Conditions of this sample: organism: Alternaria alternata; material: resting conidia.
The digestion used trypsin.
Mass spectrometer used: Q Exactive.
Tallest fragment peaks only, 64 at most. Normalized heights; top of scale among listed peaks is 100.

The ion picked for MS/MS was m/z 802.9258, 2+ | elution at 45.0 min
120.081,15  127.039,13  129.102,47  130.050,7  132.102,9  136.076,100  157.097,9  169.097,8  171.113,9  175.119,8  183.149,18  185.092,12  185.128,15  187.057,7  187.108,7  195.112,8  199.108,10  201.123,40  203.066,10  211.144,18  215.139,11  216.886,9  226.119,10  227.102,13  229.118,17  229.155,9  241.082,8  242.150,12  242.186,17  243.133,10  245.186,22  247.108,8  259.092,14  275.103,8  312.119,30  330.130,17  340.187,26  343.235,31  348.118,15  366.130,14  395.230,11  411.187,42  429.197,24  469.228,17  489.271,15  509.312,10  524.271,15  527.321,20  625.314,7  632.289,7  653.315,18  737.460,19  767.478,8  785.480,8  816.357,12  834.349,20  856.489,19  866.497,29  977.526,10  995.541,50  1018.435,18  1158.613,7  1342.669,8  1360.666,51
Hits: {"KLTPSPLEEYSDIL": 0.99}
Modifications: none; Monoisotopic mass: 1603.8345 Da; Backbone bonds with an ion: 9 of 13; Source protein: Small ribosomal subunit protein uS5 (AA0117_g2413, A0A177E3F8); Location: 241-254; Order not fixed by the main ion series: K1-L2, P4-S5, P6-L7, S11-D12
Labelled peaks:
* 132.102 = y1
* 136.076 = immonium Y
* 242.186 = b2
* 245.186 = y2
* 340.187 = internal PLE
* 343.235 = b3
* 348.118 = internal YSD-H2O
* 366.130 = internal YSD
* 395.230 = internal PSPL
* 469.228 = internal PLEE
* 489.271 = b9-H2O²⁺
* 509.312 = b5-H2O
* 524.271 = internal PSPLE
* 527.321 = b5
* 632.289 = internal PLEEY
* 653.315 = internal PSPLEE
* 737.460 = b7
* 866.497 = b8
* 977.526 = b9-H2O
* 995.541 = b9
* 1158.613 = b10
* 1342.669 = b12-H2O
* 1360.666 = b12